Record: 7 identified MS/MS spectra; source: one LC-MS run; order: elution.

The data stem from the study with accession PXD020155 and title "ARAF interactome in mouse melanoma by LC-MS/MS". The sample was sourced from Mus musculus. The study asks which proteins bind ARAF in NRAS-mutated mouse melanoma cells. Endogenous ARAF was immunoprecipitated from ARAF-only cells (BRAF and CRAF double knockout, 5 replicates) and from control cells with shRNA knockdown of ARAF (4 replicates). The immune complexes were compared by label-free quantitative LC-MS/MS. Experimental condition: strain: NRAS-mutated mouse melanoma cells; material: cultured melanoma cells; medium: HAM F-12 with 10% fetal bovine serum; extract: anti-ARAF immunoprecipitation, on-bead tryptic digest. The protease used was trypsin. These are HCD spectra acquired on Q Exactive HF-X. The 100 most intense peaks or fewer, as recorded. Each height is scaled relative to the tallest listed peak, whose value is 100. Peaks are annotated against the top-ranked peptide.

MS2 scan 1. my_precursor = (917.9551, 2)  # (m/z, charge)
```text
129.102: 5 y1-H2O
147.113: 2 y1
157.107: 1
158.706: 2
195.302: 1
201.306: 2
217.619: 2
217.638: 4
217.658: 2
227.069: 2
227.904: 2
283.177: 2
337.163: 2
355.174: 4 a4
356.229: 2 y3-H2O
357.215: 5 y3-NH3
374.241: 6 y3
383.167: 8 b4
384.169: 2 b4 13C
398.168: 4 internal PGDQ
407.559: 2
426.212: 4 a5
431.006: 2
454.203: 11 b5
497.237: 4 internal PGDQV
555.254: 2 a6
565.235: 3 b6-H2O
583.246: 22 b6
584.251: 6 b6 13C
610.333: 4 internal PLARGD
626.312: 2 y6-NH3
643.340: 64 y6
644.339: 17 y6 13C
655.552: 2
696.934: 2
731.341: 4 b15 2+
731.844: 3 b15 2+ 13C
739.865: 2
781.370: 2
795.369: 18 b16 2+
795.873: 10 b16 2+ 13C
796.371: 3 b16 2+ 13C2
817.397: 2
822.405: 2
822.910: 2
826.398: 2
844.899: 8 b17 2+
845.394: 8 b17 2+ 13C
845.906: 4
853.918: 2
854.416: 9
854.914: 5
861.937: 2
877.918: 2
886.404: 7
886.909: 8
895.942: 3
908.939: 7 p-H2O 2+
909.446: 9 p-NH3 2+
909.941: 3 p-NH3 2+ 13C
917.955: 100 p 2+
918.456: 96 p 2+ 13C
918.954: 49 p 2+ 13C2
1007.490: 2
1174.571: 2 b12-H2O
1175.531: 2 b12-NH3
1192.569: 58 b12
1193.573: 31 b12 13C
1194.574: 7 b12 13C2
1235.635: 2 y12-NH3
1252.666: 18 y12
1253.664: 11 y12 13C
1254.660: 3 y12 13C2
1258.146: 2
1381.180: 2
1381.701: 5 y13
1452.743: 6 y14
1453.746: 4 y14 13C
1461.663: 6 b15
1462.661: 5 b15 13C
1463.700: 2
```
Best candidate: TGSHAEPLARGDPGDQVK
Probability correct: 90%

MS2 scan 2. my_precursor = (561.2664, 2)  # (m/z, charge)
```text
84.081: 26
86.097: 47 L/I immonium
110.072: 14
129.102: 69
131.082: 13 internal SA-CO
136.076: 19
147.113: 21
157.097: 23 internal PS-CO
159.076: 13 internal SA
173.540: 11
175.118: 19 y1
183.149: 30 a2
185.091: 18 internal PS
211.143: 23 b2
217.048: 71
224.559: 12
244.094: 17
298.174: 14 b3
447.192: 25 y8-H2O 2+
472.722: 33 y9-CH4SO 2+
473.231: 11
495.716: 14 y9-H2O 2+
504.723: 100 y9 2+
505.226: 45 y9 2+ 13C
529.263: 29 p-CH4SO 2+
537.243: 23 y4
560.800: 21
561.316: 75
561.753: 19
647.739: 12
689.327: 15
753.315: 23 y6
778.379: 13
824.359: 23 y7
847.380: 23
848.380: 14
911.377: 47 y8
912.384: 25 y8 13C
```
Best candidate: LPSATDM[Oxidation]QSR
Probability correct: 99%

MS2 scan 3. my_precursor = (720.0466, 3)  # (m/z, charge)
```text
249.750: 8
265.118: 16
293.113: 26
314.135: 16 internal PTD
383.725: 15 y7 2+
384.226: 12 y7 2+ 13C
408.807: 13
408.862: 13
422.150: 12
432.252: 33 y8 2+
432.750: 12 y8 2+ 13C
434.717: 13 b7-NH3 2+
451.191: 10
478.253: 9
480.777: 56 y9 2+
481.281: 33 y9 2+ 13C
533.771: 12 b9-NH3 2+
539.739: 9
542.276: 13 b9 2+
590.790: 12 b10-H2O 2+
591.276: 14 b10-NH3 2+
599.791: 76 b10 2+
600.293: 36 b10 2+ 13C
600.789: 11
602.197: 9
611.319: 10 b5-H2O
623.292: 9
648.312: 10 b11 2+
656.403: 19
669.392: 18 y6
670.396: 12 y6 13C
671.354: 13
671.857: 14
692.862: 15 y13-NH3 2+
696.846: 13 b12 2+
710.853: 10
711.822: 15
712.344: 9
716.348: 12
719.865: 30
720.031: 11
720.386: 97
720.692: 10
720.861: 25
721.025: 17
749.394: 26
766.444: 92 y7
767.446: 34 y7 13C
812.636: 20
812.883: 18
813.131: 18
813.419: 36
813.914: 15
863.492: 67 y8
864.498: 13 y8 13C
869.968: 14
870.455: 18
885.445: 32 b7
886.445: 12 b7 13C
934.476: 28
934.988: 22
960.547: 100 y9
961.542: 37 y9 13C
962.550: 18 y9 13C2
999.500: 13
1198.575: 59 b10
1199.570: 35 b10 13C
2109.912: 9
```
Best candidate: SRQKEQQPTDPPPPPTNLK
Probability correct: 90%

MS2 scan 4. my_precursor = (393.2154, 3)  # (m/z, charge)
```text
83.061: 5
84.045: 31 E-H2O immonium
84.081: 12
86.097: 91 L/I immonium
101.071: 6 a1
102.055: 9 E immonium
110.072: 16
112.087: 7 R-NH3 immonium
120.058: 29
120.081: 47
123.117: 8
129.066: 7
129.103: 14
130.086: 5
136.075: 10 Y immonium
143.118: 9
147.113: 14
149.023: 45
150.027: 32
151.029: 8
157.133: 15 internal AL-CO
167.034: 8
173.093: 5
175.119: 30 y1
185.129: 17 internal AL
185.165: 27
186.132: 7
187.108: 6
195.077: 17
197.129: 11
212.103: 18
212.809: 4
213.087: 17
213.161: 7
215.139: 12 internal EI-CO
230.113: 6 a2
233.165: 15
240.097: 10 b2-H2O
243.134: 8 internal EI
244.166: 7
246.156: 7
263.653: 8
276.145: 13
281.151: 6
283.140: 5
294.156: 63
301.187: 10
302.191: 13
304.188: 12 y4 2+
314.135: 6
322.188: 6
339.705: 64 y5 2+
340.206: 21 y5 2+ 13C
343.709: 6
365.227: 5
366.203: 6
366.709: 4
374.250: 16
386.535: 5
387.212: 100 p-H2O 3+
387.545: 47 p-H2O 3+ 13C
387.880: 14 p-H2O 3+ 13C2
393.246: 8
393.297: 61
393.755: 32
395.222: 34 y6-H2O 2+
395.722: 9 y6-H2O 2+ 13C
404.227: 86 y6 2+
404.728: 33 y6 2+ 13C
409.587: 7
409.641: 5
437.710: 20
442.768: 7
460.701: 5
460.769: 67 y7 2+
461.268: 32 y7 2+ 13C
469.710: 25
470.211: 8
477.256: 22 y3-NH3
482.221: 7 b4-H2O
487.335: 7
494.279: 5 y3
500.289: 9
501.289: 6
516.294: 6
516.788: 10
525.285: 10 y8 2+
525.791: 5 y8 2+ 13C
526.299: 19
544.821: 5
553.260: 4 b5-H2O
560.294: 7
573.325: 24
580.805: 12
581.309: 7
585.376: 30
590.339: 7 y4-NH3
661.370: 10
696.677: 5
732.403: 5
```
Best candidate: QEIEALYRR
Probability correct: 99%

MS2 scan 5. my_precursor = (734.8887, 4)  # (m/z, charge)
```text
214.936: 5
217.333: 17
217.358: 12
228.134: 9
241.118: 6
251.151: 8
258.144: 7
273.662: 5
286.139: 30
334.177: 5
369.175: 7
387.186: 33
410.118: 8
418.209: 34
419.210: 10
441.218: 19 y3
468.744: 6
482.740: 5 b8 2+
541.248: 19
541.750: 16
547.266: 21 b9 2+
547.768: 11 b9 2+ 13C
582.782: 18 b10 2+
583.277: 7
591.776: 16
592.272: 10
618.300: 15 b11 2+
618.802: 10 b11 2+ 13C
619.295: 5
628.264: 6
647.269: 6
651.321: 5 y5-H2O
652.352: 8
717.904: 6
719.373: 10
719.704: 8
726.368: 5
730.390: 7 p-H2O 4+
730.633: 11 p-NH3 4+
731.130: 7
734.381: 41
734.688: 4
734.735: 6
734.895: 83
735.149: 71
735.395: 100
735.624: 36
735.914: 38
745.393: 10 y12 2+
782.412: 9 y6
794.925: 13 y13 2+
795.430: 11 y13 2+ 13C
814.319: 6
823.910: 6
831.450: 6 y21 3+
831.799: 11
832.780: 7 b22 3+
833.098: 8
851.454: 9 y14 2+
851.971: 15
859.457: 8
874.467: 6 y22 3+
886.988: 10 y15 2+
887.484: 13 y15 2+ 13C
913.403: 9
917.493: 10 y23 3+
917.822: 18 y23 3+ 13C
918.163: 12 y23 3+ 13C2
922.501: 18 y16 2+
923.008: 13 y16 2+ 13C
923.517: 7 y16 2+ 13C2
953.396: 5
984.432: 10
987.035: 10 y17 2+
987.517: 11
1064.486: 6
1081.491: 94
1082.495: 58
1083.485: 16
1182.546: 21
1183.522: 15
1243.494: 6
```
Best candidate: GEEELRHLEAALVKRPNPDILDHER
Probability correct: 90%

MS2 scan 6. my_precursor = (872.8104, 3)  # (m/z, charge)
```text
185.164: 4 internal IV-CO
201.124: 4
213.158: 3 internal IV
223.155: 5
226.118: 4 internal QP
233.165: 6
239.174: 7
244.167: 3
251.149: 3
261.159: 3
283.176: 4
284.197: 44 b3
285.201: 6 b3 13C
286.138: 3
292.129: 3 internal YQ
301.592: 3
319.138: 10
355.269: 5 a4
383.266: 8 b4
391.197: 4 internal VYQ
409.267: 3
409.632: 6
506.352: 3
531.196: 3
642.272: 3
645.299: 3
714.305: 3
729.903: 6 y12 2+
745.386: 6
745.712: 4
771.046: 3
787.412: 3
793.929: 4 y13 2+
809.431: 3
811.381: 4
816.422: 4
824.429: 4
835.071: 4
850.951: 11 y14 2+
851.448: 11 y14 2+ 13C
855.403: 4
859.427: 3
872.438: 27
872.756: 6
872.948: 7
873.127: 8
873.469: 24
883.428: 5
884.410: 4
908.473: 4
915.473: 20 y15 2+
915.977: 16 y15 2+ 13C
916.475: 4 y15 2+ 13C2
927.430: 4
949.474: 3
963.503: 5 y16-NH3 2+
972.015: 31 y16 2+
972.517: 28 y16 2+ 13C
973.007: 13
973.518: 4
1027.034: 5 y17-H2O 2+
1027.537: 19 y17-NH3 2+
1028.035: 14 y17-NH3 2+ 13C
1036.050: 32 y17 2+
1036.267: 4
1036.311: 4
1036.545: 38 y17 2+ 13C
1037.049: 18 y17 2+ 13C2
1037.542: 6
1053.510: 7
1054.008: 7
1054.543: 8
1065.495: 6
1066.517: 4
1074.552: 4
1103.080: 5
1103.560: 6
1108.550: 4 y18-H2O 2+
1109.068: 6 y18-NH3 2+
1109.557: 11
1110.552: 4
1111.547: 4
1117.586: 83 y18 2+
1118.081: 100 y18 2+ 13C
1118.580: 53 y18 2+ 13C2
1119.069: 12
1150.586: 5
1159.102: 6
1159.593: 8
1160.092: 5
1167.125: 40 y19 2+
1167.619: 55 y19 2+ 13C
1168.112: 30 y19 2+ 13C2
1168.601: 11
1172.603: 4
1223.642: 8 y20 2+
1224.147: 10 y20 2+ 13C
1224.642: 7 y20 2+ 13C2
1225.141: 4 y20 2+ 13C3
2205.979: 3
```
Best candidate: GLIVYQLENQPSEFRRIESPLK
Probability correct: 90%

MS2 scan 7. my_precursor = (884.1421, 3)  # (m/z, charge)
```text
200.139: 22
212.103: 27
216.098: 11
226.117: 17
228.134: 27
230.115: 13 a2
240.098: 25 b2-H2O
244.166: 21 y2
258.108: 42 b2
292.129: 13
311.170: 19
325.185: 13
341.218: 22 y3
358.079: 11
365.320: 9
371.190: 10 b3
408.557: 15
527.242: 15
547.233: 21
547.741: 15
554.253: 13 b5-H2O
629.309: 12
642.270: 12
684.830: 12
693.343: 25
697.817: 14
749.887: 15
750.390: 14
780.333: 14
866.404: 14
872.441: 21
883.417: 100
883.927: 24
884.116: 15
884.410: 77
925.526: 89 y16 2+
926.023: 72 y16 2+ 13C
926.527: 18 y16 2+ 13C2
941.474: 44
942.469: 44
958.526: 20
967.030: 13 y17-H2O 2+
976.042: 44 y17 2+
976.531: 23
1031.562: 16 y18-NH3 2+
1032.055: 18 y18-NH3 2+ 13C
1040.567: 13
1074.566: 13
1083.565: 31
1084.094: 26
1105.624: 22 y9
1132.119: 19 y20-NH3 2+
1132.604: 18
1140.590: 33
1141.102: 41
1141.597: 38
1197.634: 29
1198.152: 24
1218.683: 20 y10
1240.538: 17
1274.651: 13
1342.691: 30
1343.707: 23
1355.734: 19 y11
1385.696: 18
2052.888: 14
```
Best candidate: EQINSQTPGNLLHLFFTNVRPPK
Probability correct: 90%